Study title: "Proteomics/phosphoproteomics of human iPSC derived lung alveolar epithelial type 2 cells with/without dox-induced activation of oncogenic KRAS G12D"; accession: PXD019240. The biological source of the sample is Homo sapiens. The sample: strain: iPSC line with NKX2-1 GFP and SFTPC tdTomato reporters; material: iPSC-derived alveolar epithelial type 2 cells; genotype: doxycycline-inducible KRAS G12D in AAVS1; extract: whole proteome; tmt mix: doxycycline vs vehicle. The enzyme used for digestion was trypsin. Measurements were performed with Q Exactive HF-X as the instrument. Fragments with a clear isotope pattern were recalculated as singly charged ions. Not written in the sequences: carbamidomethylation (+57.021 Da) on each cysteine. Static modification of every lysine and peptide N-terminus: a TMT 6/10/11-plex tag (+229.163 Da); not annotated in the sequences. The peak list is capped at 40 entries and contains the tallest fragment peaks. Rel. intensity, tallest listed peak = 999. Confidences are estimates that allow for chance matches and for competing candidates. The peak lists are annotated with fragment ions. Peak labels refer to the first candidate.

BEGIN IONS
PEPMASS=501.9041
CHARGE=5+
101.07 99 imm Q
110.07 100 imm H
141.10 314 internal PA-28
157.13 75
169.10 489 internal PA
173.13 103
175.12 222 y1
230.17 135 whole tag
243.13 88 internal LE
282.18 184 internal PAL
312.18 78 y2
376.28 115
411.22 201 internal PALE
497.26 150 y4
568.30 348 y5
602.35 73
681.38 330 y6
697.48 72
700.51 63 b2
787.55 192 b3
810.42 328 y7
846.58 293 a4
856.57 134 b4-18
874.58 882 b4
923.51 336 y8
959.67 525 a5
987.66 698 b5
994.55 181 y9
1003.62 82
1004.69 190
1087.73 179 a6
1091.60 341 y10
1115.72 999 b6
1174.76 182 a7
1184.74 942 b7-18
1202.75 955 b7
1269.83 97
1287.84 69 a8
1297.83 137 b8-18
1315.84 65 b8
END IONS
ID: KISSIQSIVPALEIANAHR - firm
Modified residues: only the fixed ones | Chemical formula: C106[13C]8H195N29[15N]2O31 | Theoretical neutral mass: 2504.4844 Da | Share of listed intensity explained: 93% | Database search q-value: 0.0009 | From protein: 60 kDa heat shock protein, mitochondrial (HSPD1, P10809) | Position in protein: 250-268 | Organism: Homo sapiens | Precursor neutral mass: 2504.484 Da | Residues the ladder does not order: K1-I2, N16-A17